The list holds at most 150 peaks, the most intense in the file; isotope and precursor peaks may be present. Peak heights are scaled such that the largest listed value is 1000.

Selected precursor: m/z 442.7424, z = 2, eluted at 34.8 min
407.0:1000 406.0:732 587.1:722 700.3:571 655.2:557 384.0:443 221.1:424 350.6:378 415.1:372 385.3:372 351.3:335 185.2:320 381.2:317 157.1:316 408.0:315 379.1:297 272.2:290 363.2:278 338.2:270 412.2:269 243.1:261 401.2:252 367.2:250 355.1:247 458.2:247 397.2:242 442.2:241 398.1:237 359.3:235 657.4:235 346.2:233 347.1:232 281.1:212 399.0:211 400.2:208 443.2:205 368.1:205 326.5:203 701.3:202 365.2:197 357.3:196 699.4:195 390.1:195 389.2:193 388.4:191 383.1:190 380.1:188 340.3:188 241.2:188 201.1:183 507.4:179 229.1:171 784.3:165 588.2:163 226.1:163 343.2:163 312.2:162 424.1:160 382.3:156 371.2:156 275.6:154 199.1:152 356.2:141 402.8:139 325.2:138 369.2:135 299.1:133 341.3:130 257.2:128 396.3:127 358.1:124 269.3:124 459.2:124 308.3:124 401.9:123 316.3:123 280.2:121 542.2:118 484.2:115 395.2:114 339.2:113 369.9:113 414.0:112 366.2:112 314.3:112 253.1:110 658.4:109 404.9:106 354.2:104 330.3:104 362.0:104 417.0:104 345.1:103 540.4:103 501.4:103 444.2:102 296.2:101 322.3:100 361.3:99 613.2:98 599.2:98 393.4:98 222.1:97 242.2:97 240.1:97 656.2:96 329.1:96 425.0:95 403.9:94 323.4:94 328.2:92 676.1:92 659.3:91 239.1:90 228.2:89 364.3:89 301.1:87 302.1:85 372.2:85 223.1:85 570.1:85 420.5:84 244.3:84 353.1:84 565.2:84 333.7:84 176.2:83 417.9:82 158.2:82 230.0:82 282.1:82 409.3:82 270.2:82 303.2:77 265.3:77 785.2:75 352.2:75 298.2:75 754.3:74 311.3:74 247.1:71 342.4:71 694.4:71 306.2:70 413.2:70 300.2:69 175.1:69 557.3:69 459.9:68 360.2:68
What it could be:
- ALIEDAPR (very high)
Mods: none
Molecular formula: C38H65N11O13
Calculated mass: 883.4763 Da
Backbone bonds with an ion: 6 of 7
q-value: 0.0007
Source protein: Membrane fusion protein (MFP) family protein (PP_0166, Q88RG4)
Species: Pseudomonas putida
Neutral mass: 883.470 Da
Ions assigned: [(587.1, "y5"), (700.3, "y6"), (350.6, "y6^2+"), (185.2, "b2"), (157.1, "a2"), (272.2, "y2"), (458.2, "y4"), (701.3, "y6 M+1"), (588.2, "y5 M+1"), (343.2, "y3"), (325.2, "y3-18"), (280.2, "b3-18"), (542.2, "b5"), (613.2, "b6"), (298.2, "b3"), (175.1, "y1")]

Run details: Taxon: Pseudomonas putida KT2440. Recorded for this sample: strain: KT2440; material: PHA granules; medium: M63 nitrogen-limited minimal medium with 15 mM sodium octanoate; time: 24 hours; extract: glycerol gradient granule isolation. Proteins were cut into peptides with trypsin. Instrument: LTQ Orbitrap Velos; fragmentation: CID. Low-resolution MS/MS; allow 0.5 m/z on fragment masses.